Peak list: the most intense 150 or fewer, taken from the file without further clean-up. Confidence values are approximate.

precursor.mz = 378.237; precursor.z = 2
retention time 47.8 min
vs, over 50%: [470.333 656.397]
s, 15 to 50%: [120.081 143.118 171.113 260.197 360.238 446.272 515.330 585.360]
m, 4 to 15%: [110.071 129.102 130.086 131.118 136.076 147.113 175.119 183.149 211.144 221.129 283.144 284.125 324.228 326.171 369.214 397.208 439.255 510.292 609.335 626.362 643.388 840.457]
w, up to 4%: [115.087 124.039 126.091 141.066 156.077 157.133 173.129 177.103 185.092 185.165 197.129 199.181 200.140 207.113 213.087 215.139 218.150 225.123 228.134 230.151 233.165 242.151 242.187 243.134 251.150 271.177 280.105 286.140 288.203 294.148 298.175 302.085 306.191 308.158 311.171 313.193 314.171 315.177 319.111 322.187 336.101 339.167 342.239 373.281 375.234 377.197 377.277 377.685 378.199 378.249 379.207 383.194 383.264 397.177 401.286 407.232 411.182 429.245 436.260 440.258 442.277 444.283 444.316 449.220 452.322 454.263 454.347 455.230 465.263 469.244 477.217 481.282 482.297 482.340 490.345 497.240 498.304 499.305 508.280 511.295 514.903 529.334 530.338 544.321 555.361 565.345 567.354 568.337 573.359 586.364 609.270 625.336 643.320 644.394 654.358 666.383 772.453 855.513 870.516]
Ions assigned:
- y_1, 147.113
- y_2, 260.197
- y_3, 373.281
- y_4, 470.333
- y_5, 585.360
- y_6, 656.397
- b_2, 171.113
- b_3, 286.140
- b_4, 383.194
- y_1-H2O, 129.102
- y_1-NH3, 130.086
- y_2-H2O, 242.187
- y_4-H2O, 452.322
- y_5-H2O, 567.354
- y_5-NH3, 568.337
- a_2, 143.118
- internal PI-CO, 183.149
- internal DP-CO, 185.092
- internal PI, 211.144
- internal DP, 213.087
- internal ADP, 284.125
- internal PIL, 324.228
- internal DPI, 326.171
- internal ADPI, 397.208
- internal DPIL, 439.255
- internal DPIL iso1, 440.258
- y_5 iso1, 586.364
Candidates:
#1 VADPILK: high
Molecular formula: C35H62N8O10
Calculated mass: 754.4589 Da
Share of listed intensity explained: 56%
Bonds covered: 6 of 6
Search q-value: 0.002
Neutral mass: 754.459 Da
Stretches of unproven order: none

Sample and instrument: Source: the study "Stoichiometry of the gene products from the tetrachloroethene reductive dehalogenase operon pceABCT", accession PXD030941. Digestion protease: trypsin. MS instrument: Orbitrap Exploris 480.